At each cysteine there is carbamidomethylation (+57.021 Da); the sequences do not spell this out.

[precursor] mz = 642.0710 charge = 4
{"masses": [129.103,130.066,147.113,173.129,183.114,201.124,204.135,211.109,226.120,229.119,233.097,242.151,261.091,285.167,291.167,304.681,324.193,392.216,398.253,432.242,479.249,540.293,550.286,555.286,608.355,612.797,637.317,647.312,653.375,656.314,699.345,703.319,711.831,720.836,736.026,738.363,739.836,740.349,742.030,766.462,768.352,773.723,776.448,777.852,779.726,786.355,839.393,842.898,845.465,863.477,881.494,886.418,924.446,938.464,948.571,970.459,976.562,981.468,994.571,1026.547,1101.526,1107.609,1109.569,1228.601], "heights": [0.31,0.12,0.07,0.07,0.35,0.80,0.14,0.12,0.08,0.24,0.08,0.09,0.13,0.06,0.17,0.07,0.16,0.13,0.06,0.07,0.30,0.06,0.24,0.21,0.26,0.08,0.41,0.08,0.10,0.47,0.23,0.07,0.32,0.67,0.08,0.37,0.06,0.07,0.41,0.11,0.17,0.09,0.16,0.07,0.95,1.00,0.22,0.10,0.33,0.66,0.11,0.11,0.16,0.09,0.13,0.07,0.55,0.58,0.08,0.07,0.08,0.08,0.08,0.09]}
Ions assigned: 147.113 y1, 204.135 y2, 291.167 y3, 392.216 y4, 479.249 y5, 550.286 y6, 637.317 y7, 738.363 y8, 924.446 y9, 981.468 y10, 1109.569 y11, 555.286 y11(2+), 612.797 y12(2+), 656.314 y13(2+), 720.836 y14(2+), 786.355 y15(2+), 842.898 y16(2+), 886.418 y17(2+), 970.459 y19(2+), 647.312 y19(3+), 699.345 y20(3+), 742.030 y21(3+), 779.726 y22(3+), 229.119 b2, 881.494 b8, 994.571 b9, 129.103 y1-H2O, 711.831 y14-H2O(2+), 211.109 b2-H2O, 324.193 b3-H2O, 608.355 b5-H2O, 304.681 b5-H2O(2+), 776.448 b7-H2O, 863.477 b8-H2O, 432.242 b8-H2O(2+), 976.562 b9-H2O, 1107.609 b10-H2O, 201.124 a2, 233.097 int ME-CO, 242.151 int LQ, 261.091 int ME, 285.167 int QR, 398.253 int LQR
Hits:
* EVLQRPASIMESDKGWTSASTSGK | secure, 99%
PTMs: none
Calculated monoisotopic mass: 2564.2541 Da
Precursor mass error: +0.3 ppm
Explained intensity: 82%
Backbone bonds with an ion: 21 of 23
From protein: Parathyroid hormone/parathyroid hormone-related peptide receptor (PTH1R, Q03431)
Protein's organism: Homo sapiens
Measured neutral mass: 2564.255 Da

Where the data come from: Sample organism: Homo sapiens. The protease used was trypsin. Fragmentation | HCD.